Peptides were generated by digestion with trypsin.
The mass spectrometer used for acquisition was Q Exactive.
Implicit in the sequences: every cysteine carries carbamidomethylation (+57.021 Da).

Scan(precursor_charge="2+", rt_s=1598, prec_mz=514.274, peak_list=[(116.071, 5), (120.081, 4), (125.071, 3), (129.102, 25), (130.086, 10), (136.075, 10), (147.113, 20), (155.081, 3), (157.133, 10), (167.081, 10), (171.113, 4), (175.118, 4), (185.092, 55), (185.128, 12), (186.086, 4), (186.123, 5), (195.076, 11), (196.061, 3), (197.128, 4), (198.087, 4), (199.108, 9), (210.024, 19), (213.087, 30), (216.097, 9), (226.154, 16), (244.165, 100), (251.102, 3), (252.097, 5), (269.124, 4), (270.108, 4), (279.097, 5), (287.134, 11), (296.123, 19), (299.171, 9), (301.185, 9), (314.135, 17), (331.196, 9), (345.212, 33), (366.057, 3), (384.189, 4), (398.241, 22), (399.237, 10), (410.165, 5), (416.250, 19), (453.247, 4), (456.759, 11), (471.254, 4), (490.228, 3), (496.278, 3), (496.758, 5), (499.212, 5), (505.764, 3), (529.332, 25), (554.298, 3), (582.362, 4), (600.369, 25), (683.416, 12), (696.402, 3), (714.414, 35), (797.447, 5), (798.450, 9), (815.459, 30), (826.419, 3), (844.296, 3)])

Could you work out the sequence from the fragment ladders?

The precursor appears at m/z 514.274 with charge 2+; its neutral mass is 1026.533 Da.

y ladder, starting at 19.018 for water plus a proton, read from the C-terminus:
y1 147.113: +128.095 = K
y2 244.165: +97.052 = P
y3 345.212: +101.047 = T
y4 416.250: +71.038 = A
y5 529.332: +113.082 = L/I
y6 600.369: +71.037 = A
y7 714.414: +114.045 = N
y8 815.459: +101.045 = T
MH+ minus the last y ion: 212.08 = tentatively D + P, order unknown

Start at 1.007 (a proton) and follow the b series from the N-terminus:
b2 213.087: +212.080 = tentatively D + P, order unknown
b3 314.135: +101.048 = T
b5 499.212: +185.077 = tentatively A + N, or G + Q, order unknown

Sequence with mass gaps: [212.080 Da]TNALATPK. L stands for leucine or isoleucine, which have the same mass.

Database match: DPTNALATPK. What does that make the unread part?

DP weighs 212.080, for the gap of 212.080.
Peptide mass: 1026.535 Da (calculated).

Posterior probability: 0.99
Identified fragments:
y1-H2O: 129.102
y1-NH3: 130.086
y1: 147.113
AL-CO internal: 157.133
PT-CO internal: 171.113
a2: 185.092
AL internal: 185.128
NA internal: 186.086
b2-H2O: 195.076
TN-H2O internal: 198.087
PT internal: 199.108
b2: 213.087
TN internal: 216.097
y2-H2O: 226.154
y2: 244.165
TNA-H2O internal: 269.124
TNA internal: 287.134
b3-H2O: 296.123
NAL internal: 299.171
b3: 314.135
y3: 345.212
PTNA internal: 384.189
y4-H2O: 398.241
b4-H2O: 410.165
y4: 416.250
y9^2: 456.759
b5: 499.212
precursor-NH3^2: 505.764
y5: 529.332
y6-H2O: 582.362
y6: 600.369
y7-H2O: 696.402
y7: 714.414
y8-H2O: 797.447
y8: 815.459